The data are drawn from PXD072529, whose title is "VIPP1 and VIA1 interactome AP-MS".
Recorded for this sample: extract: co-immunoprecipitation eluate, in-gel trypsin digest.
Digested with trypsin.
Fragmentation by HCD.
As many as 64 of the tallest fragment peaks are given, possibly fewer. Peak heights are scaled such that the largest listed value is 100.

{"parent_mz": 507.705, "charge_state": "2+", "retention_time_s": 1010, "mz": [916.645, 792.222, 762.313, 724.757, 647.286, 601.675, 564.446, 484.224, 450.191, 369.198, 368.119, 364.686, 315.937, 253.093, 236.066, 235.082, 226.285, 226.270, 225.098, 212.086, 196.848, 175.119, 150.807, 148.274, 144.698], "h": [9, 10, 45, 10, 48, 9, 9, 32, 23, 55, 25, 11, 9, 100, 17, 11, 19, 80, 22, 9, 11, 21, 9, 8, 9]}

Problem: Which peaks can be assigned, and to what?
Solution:
175.119,y1
369.198,y3
484.224,y4
647.286,y5
762.313,y6
450.191,y7²⁺
253.093,b2
368.119,b3
235.082,b2-H2O
225.098,a2

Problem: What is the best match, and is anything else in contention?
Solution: DHDYN[+0.9840]GHR
Match probability: 99%
Other candidates: none close

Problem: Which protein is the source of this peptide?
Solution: Uncharacterized protein (CHLRE_03g165950v5, A8IFD3, Chlamydomonas reinhardtii), residues 524 to 531.

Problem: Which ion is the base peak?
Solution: That's b2 at m/z 253.093, in other words the first 2 residues (DH), charge 1+.